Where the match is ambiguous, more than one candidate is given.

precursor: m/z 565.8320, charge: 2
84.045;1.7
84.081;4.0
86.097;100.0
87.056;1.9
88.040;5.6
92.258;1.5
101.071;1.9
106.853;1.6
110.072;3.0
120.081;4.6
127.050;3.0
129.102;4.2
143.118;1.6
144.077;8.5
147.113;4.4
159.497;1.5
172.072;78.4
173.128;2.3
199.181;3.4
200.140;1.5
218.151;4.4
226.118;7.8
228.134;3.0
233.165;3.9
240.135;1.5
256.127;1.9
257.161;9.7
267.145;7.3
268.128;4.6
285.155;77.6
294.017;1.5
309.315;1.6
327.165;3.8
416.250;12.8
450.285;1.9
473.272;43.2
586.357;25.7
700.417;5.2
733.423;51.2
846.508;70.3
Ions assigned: 147.113 is y1; 218.151 is y2; 416.250 is y4; 473.272 is y5; 586.357 is y6; 733.423 is y7; 846.508 is y8; 172.072 is b2; 285.155 is b3; 129.102 is y1-H2O; 200.140 is y2-H2O; 228.134 is y5-H2O²⁺; 267.145 is b3-H2O; 268.128 is b3-NH3; 87.056 is a1; 144.077 is a2; 257.161 is a3; 256.127 is internal-GPT; 327.165 is internal-GPTA; 84.081 is immonium K-NH3; 86.097 is immonium L/I; 120.081 is immonium F
Top candidate: NGIIFIGPTAK
Confidence: near certain, 99%
Modified residues: none
Calculated monoisotopic mass: 1129.6495 Da
Error: -0.1 ppm
Intensity explained: 91%
Bond coverage: 8 of 10
From protein: Acetyl-CoA/propionyl-CoA carboxylase, biotin carboxylation subunit (accC, A0A060HJZ9)
Protein's organism: Nitrososphaera viennensis
Measured neutral mass: 1129.649 Da

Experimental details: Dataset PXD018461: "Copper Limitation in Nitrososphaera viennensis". Sample from Nitrososphaera viennensis EN76. The sample: strain: EN76; material: cells; treatment: copper limitation (TETA chelator); time: 13 days; extract: TRIzol protein extract. Digestion enzyme: trypsin. Source instrument: Q Exactive Plus. Note that fragments of known charge are reported as if singly charged.